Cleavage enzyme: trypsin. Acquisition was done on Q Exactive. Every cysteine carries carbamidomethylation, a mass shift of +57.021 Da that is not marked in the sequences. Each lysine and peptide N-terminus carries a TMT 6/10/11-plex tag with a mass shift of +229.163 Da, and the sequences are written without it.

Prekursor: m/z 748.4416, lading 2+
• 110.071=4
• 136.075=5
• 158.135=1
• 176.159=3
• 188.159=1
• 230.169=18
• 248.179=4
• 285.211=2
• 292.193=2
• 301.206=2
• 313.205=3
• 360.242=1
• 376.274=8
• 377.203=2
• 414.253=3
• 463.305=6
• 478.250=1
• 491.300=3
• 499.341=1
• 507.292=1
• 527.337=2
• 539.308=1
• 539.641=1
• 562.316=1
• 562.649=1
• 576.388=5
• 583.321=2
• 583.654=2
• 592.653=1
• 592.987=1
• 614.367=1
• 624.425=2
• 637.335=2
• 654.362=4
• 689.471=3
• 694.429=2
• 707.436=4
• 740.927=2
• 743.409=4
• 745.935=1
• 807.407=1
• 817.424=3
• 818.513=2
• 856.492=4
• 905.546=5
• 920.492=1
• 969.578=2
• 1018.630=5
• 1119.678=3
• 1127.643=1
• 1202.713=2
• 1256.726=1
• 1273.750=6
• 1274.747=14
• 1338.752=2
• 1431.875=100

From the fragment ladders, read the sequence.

Precursor at m/z 748.4416 and 2+, hence neutral mass 1494.869 Da.

y series, C-terminal end first, starting from the mass of water plus a proton (19.018):
y1 376.274: +357.256 = K(+229.16)
y2 463.305: +87.031 = S
y3 576.388: +113.083 = L/I
y4 689.471: +113.083 = L/I
y5 818.513: +129.042 = E
y6 905.546: +87.033 = S
y7 1018.630: +113.084 = L/I
y8 1119.678: +101.048 = T
Interval from the last y ion to the full peptide (MH+): 376.20 = M(+15.99) with the terminal +229.16

b series, read from the N-terminus, beginning at a proton (1.007):
b1 377.203: +376.196 = M(+15.99) with the terminal +229.16
b2 478.250: +101.047 = T
b? 807.407: +329.157 = a gap, left open
b? 920.492: +113.085 = L/I
Subtract the last b ion from the whole peptide (MH+, less water): 557.37 = a gap, left open

So the match is M(ox)TISEIISK, and its mass works out to 1494.873 Da. Telling L from I takes more than these masses.

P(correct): 99%
Peak annotations:
230.17 → cleaved tag
376.27 → y1
377.20 → b1
414.25 → b2-CH4SO
463.31 → y2
478.25 → b2
527.34 → b3-CH4SO
576.39 → y3
614.37 → b4-CH4SO
689.47 → y4
743.41 → b5-CH4SO
807.41 → b5
818.51 → y5
856.49 → b6-CH4SO
905.55 → y6
920.49 → b6
969.58 → b7-CH4SO
1018.63 → y7
1119.68 → y8